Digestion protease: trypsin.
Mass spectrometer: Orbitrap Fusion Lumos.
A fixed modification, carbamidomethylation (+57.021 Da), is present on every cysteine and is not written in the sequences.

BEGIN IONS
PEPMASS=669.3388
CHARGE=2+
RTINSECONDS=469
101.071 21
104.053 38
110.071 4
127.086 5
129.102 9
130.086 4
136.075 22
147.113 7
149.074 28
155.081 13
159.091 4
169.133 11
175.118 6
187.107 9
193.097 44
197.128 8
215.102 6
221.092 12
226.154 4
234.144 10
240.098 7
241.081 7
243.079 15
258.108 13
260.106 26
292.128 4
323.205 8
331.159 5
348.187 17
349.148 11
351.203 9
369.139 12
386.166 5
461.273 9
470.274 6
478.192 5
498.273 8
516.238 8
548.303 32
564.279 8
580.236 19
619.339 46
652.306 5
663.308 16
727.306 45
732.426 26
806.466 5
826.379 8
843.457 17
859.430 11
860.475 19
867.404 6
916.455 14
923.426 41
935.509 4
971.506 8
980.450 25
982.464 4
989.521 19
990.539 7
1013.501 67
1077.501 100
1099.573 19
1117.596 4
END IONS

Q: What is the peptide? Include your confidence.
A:
  GYQEQIASLNSK, near certain, 99%

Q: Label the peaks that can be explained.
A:
ion	m/z
immonium Q	101.071
y1-18	129.102
y1-17	130.086
immonium Y	136.075
y1	147.113
a2	193.097
b2	221.092
y2	234.144
y3-17	331.159
y3	348.187
b3	349.148
QEQ internal	386.166
y4	461.273
b4	478.192
y5	548.303
y6	619.339
y7	732.426
y8-17	843.457
y8	860.475
y9-18	971.506
y9	989.521
y10-18	1099.573
Apparently also in the isolation window: MQPGPVFGNM[Oxidation]DK, 2+, precursor 668.80. Ions: b2 260.106, y5 580.236, y6 727.306, y7 826.379, y8 923.426, y9 980.450, y10 1077.501